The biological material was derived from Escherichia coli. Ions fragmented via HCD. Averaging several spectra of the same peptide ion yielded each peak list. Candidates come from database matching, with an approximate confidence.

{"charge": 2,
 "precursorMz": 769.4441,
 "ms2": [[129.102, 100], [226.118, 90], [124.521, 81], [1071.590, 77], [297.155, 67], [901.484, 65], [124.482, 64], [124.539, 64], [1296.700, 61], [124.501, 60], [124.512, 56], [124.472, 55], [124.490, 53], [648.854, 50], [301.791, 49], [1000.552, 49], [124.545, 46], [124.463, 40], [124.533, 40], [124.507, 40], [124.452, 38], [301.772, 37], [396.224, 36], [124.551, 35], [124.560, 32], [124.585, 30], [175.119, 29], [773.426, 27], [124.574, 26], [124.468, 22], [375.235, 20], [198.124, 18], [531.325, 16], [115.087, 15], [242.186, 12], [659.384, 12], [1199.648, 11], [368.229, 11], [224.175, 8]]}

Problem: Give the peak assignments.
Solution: 175.12 = y1 +R, 375.24 = y3 +TV, 531.33 = y5 +GV, 659.38 = y6 +Q, 773.43 = y7 +N, 901.48 = y8 +Q, 1000.55 = y9 +V, 1071.59 = y10 +A, 1199.65 = y11 +Q, 1296.70 = y12 +P, 648.85 = y12^2, 242.19 = b2 +KL, 224.18 = b2-H2O, 297.16 = internal-PQA, 396.22 = internal-PQAV

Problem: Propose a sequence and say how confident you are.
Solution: KLPQAVQNQGVTVR (high)

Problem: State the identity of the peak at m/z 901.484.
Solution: What appears at m/z 901.484 is y8, namely the last 8 residues (QNQGVTVR), charge 1+.

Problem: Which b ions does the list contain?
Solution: b2.

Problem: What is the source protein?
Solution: Probable aminoglycoside efflux pump (acrD, P24177), residues 117 to 130.